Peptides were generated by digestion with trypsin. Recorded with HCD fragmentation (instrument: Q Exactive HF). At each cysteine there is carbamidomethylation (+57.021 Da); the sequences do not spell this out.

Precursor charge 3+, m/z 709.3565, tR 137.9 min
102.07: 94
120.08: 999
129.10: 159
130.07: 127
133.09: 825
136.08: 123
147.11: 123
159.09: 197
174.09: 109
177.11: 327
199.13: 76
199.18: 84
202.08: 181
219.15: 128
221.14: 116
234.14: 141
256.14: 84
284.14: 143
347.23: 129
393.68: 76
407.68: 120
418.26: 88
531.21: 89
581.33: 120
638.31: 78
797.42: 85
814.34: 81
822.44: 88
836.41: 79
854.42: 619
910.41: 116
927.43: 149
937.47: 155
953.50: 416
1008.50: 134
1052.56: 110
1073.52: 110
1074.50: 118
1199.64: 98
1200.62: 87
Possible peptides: {"NSGTGNPWLFVVGTDYALSK": 0.99}
Mods: none
Backbone bonds with an ion: 12 of 19
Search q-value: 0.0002
Precursor neutral mass: 2125.048 Da
Assignments: 120.08: F immonium, 129.10: y_1-H2O, 136.08: Y immonium, 147.11: y_1, 159.09: W immonium, 174.09: a_2, 202.08: b_2, 234.14: y_2, 256.14: internal PW-CO, 284.14: internal PW, 347.23: y_3, 418.26: y_4, 531.21: b_6, 581.33: y_5, 814.34: b_8, 836.41: y_8-H2O, 854.42: y_8, 910.41: b_9-NH3, 927.43: b_9, 953.50: y_9, 1052.56: y_10, 1074.50: b_10, 1199.64: y_11